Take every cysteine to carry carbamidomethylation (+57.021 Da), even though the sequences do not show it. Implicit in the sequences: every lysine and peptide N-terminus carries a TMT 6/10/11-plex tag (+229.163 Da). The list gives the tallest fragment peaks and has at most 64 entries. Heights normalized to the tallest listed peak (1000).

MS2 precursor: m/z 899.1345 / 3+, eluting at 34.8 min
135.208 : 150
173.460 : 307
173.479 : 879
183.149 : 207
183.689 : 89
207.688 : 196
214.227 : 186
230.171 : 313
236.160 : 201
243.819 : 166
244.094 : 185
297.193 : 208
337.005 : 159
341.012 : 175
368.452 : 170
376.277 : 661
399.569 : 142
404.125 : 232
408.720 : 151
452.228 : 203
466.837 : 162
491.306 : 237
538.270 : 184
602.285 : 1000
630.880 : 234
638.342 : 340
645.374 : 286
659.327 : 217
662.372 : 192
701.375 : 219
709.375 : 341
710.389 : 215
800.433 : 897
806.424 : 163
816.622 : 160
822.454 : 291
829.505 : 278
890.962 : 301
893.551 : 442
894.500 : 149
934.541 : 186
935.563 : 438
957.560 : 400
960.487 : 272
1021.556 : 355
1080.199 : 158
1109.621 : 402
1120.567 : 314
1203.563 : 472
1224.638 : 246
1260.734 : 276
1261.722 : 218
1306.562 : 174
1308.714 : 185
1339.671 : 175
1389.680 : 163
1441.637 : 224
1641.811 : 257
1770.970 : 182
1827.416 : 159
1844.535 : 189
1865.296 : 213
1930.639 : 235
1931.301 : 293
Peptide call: TNQQVCNELASTVQALAM(+15.99)DK
Posterior probability: 99%
Molecular formula: C106[13C]8H193N29[15N]2O39S2; Precursor error: +3.5 ppm; Bond coverage: 11 of 19; From protein: Pherophorin domain-containing protein (CHLRE_05g238687v5, A0A2K3DT09); Neutral mass: 2694.382 Da
Identified fragments:
135.208 : 150 "none"
173.460 : 307 "none"
173.479 : 879 "none"
183.149 : 207 "none"
183.689 : 89 "none"
207.688 : 196 "none"
214.227 : 186 "none"
230.171 : 313 "tag ion"
236.160 : 201 "none"
243.819 : 166 "none"
244.094 : 185 "none"
297.193 : 208 "none"
337.005 : 159 "none"
341.012 : 175 "none"
368.452 : 170 "none"
376.277 : 661 "y1"
399.569 : 142 "none"
404.125 : 232 "int. CNE"
408.720 : 151 "none"
452.228 : 203 "none"
466.837 : 162 "none"
491.306 : 237 "y2"
538.270 : 184 "none"
602.285 : 1000 "none"
630.880 : 234 "none"
638.342 : 340 "y3"
645.374 : 286 "y4-CH4SO"
659.327 : 217 "none"
662.372 : 192 "none"
701.375 : 219 "b4"
709.375 : 341 "y4"
710.389 : 215 "none"
800.433 : 897 "b5"
806.424 : 163 "none"
816.622 : 160 "none"
822.454 : 291 "y5"
829.505 : 278 "none"
890.962 : 301 "none"
893.551 : 442 "none"
894.500 : 149 "none"
934.541 : 186 "none"
935.563 : 438 "none"
957.560 : 400 "y7-CH4SO"
960.487 : 272 "b6"
1021.556 : 355 "y7"
1080.199 : 158 "none"
1109.621 : 402 "none"
1120.567 : 314 "none"
1203.563 : 472 "b8"
1224.638 : 246 "none"
1260.734 : 276 "none"
1261.722 : 218 "none"
1306.562 : 174 "none"
1308.714 : 185 "y10"
1339.671 : 175 "none"
1389.680 : 163 "none"
1441.637 : 224 "none"
1641.811 : 257 "none"
1770.970 : 182 "none"
1827.416 : 159 "none"
1844.535 : 189 "none"
1865.296 : 213 "none"
1930.639 : 235 "none"
1931.301 : 293 "none"

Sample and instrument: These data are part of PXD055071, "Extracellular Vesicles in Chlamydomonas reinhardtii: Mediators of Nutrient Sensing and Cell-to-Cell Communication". This sample is of Chlamydomonas reinhardtii origin. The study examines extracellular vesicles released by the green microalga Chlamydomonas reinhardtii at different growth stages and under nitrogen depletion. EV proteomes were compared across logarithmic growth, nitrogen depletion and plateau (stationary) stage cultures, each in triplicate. The sample: material: extracellular vesicles from culture medium. Protease: trypsin. The instrument in this experiment was Orbitrap Fusion; ions were fragmented by HCD.